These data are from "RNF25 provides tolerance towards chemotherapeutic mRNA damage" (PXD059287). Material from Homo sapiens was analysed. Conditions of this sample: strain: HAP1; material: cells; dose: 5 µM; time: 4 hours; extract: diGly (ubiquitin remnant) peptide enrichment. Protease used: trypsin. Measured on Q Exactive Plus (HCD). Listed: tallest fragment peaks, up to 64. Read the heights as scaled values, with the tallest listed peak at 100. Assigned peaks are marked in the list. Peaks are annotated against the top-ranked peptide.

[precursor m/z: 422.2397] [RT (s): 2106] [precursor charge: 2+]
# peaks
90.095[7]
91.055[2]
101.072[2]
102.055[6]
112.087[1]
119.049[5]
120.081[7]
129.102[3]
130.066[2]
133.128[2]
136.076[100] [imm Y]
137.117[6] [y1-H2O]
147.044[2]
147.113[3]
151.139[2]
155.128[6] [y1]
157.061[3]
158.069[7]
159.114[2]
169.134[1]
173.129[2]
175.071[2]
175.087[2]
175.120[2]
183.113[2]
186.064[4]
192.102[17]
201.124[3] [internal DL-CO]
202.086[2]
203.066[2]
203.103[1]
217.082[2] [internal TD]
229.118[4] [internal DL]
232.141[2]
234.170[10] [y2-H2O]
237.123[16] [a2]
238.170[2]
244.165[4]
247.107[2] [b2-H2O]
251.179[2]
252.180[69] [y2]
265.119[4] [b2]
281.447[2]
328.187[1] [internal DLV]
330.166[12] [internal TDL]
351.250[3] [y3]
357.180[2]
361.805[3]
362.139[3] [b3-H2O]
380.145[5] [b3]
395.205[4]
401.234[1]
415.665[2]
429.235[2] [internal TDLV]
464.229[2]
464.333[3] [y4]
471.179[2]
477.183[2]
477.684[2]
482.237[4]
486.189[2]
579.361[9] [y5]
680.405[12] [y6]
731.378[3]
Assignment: YTDLVPK[Label:13C(6)15N(2)] 0.99
Modifications: a heavy SILAC label on K7 | Formula: C33[13C]6H62N6[15N]2O12 | Theoretical neutral mass: 842.4629 Da | Mass error: +2.3 ppm | Explained intensity: 67% | Bonds covered: 6 of 6 | Protein: SNW domain-containing protein 1 (SNW1, Q13573) | Position in protein: 116-122 | Neutral mass: 842.465 Da | Order not shown by the fragments: none